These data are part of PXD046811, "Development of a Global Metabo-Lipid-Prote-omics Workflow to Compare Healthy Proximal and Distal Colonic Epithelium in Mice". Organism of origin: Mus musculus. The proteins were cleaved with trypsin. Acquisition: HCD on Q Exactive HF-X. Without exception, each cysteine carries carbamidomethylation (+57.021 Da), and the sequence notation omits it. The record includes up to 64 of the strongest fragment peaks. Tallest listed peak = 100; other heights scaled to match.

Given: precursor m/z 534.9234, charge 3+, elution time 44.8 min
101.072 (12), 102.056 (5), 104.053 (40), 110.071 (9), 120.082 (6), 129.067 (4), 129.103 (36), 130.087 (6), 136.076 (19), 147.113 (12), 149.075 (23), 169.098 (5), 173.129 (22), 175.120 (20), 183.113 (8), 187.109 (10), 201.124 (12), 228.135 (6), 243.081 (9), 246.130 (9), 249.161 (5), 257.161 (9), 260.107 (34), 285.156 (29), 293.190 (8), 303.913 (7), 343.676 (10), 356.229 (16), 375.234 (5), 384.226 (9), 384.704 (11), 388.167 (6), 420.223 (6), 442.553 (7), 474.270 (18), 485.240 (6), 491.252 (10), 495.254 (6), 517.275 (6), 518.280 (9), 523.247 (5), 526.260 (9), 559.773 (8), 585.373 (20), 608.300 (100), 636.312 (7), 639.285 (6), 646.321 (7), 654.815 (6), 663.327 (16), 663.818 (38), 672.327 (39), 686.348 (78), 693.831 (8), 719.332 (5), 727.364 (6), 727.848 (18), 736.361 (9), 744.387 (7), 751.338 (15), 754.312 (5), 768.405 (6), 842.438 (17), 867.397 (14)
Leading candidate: MQQPEQALADCRR
Confidence: 99%
Lower-ranked matches: nothing close
Mods: only the fixed ones
Matched intensity: 41%
Backbone bonds with an ion: 7 of 12
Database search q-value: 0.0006
Source protein: E3 ubiquitin-protein ligase CHIP (Stub1, Q9WUD1)
Protein's organism: Mus musculus
Measured neutral mass: 1601.748 Da
Peaks accounted for:
101.072 imm Q
102.056 imm E
104.053 imm M
175.120 y1
243.081 b2-NH3
246.130 y3(2+)
260.107 b2
384.226 int(QALA)
388.167 b3
491.252 y3
495.254 y8(2+)
559.773 y9(2+)
608.300 y10(2+)
663.327 y11-H2O(2+)
663.818 y11-NH3(2+)
672.327 y11(2+)
727.848 y12-NH3(2+)
736.361 y12(2+)